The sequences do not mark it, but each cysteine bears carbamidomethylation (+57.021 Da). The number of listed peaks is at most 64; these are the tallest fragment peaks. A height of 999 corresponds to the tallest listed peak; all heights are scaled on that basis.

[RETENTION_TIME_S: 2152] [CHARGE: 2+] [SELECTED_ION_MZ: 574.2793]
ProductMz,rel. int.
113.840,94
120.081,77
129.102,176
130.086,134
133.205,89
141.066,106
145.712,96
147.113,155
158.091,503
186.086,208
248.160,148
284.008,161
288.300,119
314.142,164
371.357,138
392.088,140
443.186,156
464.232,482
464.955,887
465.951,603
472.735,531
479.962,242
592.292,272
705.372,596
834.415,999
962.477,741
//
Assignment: NAQELQSETK (very strong)
Modifications: none
Calculated mass: 1146.5517 Da
Bonds covered: 7 of 9
Protein: Tryptophan 2,3-dioxygenase (TDO2, P48775)
Species: Homo sapiens
Observed mass: 1146.544 Da
Ions assigned: 834.415 [y7]; 962.477 [y8]; 705.372 [y6]; 472.735 [y8-H2O++]; 158.091 [a2]; 464.232 [y4]; 592.292 [y5]; 186.086 [b2]; 129.102 [y1-H2O]; 314.142 [b3]; 443.186 [b4]; 147.113 [y1]; 248.160 [y2]; 130.086 [y1-NH3]

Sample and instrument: The origin of the sample is Homo sapiens. Fragmentation by HCD.